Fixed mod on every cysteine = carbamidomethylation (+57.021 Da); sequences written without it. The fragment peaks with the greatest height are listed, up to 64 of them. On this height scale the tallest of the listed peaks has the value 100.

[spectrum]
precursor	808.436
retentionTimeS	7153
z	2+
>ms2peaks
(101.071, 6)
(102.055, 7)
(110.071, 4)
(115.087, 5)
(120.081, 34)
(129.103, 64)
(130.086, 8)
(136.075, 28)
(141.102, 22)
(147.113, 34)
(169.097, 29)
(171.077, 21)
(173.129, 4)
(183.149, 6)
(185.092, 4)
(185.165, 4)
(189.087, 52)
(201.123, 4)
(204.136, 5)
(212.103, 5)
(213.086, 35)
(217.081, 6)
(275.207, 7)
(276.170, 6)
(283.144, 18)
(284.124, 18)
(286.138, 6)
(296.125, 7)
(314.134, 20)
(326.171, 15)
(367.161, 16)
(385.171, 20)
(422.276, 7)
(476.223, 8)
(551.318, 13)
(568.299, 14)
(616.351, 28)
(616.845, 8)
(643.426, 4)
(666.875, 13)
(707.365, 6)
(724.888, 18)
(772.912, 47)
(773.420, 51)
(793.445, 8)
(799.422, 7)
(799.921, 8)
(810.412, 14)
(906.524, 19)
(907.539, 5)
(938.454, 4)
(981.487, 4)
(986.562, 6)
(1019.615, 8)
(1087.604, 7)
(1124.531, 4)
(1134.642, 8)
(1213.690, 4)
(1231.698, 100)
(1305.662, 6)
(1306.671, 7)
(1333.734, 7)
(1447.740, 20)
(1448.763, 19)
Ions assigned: 102.055 [imm. E] | 120.081 [imm. F] | 129.103 [y1-H2O] | 130.086 [y1-NH3] | 141.102 [a2] | 147.113 [y1] | 169.097 [b2] | 185.092 [int. PN(deam)-CO] | 189.087 [int. N(deam)T-CO] | 213.086 [int. PN(deam)] | 217.081 [int. N(deam)T] | 275.207 [y2] | 276.170 [int. FK] | 284.124 [b3] | 296.125 [int. PN(deam)T-H2O] | 314.134 [int. PN(deam)T] | 326.171 [int. PDI] | 367.161 [b4-H2O] | 385.171 [b4] | 422.276 [y3] | 551.318 [y4] | 568.299 [int. PDILE] | 616.351 [y10++] | 666.875 [y11++] | 772.912 [y13++] | 773.420 [y13++ isotope] | 793.445 [y6] | 799.422 [prec-H2O++] | 799.921 [prec-NH3++] | 906.524 [y7] | 1019.615 [y8] | 1134.642 [y9] | 1213.690 [y10-H2O] | 1231.698 [y10]
Possible identities:
1. APN(deam)TPDILEIEFKK (99%)
Molecular formula: C74H118N16O24
Calculated monoisotopic mass: 1614.8505 Da
Bond coverage: 12 of 13
Protein match: Argininosuccinate synthase (ASS1, P00966)
Location: 216-229
Species: Homo sapiens
Observed mass: 1614.857 Da
Order not shown by the fragments: E9-I10

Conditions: The sample under study is from Homo sapiens. Sample details: method: Q Exactive, LC-MS/MS. Proteins were subjected to digestion with trypsin. MS2 fragmentation method: HCD.